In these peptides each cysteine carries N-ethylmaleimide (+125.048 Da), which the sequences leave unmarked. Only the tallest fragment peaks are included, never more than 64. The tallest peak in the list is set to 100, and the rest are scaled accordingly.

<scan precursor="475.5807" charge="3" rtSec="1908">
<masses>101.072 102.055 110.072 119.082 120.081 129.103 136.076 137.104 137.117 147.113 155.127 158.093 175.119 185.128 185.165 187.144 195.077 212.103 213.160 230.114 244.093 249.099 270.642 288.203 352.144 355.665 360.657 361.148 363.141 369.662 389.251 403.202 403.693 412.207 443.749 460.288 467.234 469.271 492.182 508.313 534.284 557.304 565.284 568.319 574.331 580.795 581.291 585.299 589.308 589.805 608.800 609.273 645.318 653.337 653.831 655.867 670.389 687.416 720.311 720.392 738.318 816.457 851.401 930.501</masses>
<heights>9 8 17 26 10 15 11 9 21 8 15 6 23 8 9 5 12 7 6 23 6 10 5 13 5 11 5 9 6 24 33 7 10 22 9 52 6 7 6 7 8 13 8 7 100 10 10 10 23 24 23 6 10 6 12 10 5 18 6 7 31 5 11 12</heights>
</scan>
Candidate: TQQHNELNATLR
Confidence in the match: 0.99
PTMs: none | Elemental formula: C58H97N21O21 | Calculated monoisotopic mass: 1423.7168 Da | Precursor mass error: +2.4 ppm | Intensity explained: 59% | Backbone bonds with an ion: 10 of 11 | Protein's organism: Drosophila melanogaster | Observed mass: 1423.720 Da | Order not shown by the fragments: T1-Q2
Ion assignments: 574.331 -> y5; 460.288 -> y4; 389.251 -> y3; 738.318 -> b6; 589.805 -> y10-17^2; 369.662 -> b6^2; 589.308 -> y10-18^2; 175.119 -> y1; 230.114 -> b2; 687.416 -> y6; 110.072 -> H immonium; 288.203 -> y2; 557.304 -> y5-17; 653.831 -> y11-17^2; 930.501 -> y8; 851.401 -> b7; 361.148 -> b6-17^2; 101.072 -> Q immonium; 102.055 -> E immonium; 534.284 -> y9^2; 212.103 -> b2-18; 653.337 -> y11-18^2; 609.273 -> b5; 158.093 -> y1-17; 244.093 -> internal NE; 720.311 -> b6-18; 360.657 -> b6-18^2; 670.389 -> y6-17; 816.457 -> y7

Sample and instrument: The sample was prepared from Drosophila melanogaster. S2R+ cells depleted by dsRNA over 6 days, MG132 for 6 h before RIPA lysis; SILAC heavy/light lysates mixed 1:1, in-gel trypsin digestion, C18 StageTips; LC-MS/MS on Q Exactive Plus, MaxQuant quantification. The sample: strain: S2R+; material: cells; silac mix: Hakai knockdown (heavy) vs lacZ control knockdown (light), forward. The proteins were cleaved with trypsin. Acquisition: HCD on Q Exactive Plus.